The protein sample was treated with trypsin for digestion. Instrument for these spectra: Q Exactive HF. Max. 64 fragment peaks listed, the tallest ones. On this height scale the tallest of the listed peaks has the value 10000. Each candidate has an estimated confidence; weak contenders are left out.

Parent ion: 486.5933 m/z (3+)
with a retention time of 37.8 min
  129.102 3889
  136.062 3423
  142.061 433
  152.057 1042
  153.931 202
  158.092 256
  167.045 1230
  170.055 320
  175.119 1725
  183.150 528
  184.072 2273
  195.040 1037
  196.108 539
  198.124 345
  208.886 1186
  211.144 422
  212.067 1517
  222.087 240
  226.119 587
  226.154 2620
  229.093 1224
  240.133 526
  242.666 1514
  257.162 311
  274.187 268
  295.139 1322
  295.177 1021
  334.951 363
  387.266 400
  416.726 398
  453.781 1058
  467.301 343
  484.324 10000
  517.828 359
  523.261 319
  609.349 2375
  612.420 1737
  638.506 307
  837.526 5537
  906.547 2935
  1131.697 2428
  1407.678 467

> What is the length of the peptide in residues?
Residues: 12.

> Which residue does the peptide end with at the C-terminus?
Arginine, written R.

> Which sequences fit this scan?
NNPKS(ph)PQKPIVR
Est. probability: 99%

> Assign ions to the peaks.
158.092 is y1-NH3+, 175.119 is y1+, 183.150 is int(PI-CO), 198.124 is int(PQ-CO), 211.144 is int(PI), 212.067 is b2-NH3+, 226.119 is int(PQ), 226.154 is int(PK), 229.093 is b2+, 242.666 is y4++, 257.162 is y2-NH3+, 274.187 is y2+, 387.266 is y3+, 453.781 is y8-H3PO4++, 467.301 is y4-NH3+, 484.324 is y4+, 517.828 is y9-H3PO4++, 523.261 is b5-H3PO4+, 612.420 is y5+, 837.526 is y7+, 906.547 is y8-H3PO4+, 1131.697 is y10-H3PO4+

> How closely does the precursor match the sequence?
We calculate m/z 486.5923, so the error is +2.0 ppm.